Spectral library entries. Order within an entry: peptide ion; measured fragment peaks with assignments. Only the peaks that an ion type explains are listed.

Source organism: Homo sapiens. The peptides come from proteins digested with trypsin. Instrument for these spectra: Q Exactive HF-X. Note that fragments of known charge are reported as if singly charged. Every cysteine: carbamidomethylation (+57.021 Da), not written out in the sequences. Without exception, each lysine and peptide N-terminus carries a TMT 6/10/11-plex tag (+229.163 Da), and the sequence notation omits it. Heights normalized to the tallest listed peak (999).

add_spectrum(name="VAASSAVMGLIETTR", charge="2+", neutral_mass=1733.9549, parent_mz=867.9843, msms=[(102.05, 26, "E immonium"), (104.05, 29, "M immonium"), (112.09, 27, "R-NH3 immonium"), (158.09, 52, "y1-NH3"), (175.12, 308, "y1"), (203.10, 27, "internal TT"), (230.17, 999, "whole tag"), (243.13, 30, "internal IE"), (259.14, 50, "y2-NH3"), (276.17, 48, "y2"), (301.24, 446, "a1"), (302.15, 29, "internal AVM"), (329.24, 525, "b1"), (360.19, 43, "y3-NH3"), (372.28, 87, "a2"), (377.21, 207, "y3"), (400.28, 408, "b2"), (443.32, 57, "a3"), (471.32, 315, "b3"), (558.35, 128, "b4"), (627.37, 30, "b5-H2O"), (645.38, 146, "b5"), (698.40, 52, "b6-H2O"), (716.41, 248, "b6"), (771.44, 101, "y7-H2O"), (789.45, 90, "y7"), (815.48, 300, "b7"), (920.49, 52, "y8"), (921.49, 58, "y8 iso1"), (946.52, 71, "b8"), (1003.54, 327, "b9"), (1019.56, 52, "y9"), (1090.59, 62, "y10"), (1116.63, 121, "b10"), (1229.71, 34, "b11"), (1335.69, 223, "y13"), (1406.73, 548, "y14")])
Reliability: very high, 99%